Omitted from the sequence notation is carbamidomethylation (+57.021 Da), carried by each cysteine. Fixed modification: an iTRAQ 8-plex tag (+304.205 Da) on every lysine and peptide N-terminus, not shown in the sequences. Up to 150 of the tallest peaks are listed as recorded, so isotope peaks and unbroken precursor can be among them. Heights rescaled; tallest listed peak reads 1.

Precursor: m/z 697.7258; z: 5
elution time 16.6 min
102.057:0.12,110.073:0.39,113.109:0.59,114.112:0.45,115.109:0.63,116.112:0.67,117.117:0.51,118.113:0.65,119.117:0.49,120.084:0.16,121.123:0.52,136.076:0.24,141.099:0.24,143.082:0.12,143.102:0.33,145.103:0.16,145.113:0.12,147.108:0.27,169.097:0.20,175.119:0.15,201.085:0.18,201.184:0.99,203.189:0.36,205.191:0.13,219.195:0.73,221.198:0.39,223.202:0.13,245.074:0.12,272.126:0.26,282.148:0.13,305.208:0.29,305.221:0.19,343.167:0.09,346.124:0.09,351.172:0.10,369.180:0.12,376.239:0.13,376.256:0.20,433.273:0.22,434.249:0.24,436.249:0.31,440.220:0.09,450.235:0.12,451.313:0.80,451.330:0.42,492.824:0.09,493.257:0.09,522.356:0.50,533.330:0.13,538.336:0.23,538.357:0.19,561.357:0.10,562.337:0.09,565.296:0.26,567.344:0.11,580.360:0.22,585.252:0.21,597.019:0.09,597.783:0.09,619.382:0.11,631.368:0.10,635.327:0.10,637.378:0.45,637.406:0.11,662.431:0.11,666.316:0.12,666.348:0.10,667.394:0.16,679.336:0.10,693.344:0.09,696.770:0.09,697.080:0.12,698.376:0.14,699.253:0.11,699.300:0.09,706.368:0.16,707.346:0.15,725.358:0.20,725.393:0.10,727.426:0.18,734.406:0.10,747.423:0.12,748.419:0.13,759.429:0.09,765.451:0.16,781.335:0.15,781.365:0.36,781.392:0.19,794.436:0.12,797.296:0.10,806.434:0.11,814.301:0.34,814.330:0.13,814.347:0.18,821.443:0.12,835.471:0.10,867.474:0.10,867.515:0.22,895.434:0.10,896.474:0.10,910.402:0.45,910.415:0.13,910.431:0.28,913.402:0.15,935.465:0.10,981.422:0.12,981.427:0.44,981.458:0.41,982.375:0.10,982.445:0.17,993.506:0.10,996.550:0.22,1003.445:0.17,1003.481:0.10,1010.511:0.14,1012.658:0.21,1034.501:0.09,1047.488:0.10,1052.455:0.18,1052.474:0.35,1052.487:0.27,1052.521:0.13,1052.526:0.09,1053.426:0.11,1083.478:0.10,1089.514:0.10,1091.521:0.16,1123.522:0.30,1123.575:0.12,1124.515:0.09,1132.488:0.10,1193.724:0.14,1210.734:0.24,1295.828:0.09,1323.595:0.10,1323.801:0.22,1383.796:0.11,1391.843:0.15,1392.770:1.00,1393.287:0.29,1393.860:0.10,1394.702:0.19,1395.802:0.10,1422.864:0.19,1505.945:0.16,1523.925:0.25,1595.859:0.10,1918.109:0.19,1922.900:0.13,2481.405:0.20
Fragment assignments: {"451.313": "y1", "522.356": "y2", "637.378": "y3", "765.451": "y4", "896.474": "y5", "1010.511": "y6", "1922.900": "y15", "436.249": "b1", "565.296": "b2", "666.348": "b3", "781.365": "b4", "910.415": "b5", "981.458": "b6", "1052.487": "b7", "1123.522": "b8", "1323.595": "b10", "619.382": "y3-H2O", "747.423": "y4-H2O", "748.419": "y4-NH3", "993.506": "y6-NH3", "272.126": "int(EAA)", "346.124": "int(ETD)", "450.235": "int(PAPPS)", "585.252": "int(PPSSTD)", "113.109": "reporter ion", "114.112": "reporter ion", "115.109": "reporter ion", "116.112": "reporter ion", "117.117": "reporter ion", "118.113": "reporter ion", "119.117": "reporter ion", "121.123": "reporter ion"}
Assignment: METDEAAAAEAPAPPSSTDNDVNMQDAK, probability 0.90
Modified residues: only the fixed ones | Formula: C129[13C]14H230N38[15N]2O56S2 | Precursor error: -8.7 ppm | Matched intensity: 32% | Protein: Uncharacterized protein (Ahy_A07g037359, A0A445CIH8) | Organism: Arachis hypogaea | Observed mass: 3483.593 Da | Order not shown by the fragments: A9-E10, A11-A13, P14-V22

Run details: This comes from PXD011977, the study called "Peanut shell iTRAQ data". Sample organism: Arachis hypogaea. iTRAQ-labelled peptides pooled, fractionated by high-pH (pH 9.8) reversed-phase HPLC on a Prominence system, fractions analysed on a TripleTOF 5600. Sample conditions: run type: fraction series; material: shell; extract: high-pH reversed-phase peptide fraction; itraq channels: mixed treatment conditions. Proteolytic enzyme: trypsin. Instrument used: TripleTOF 5600.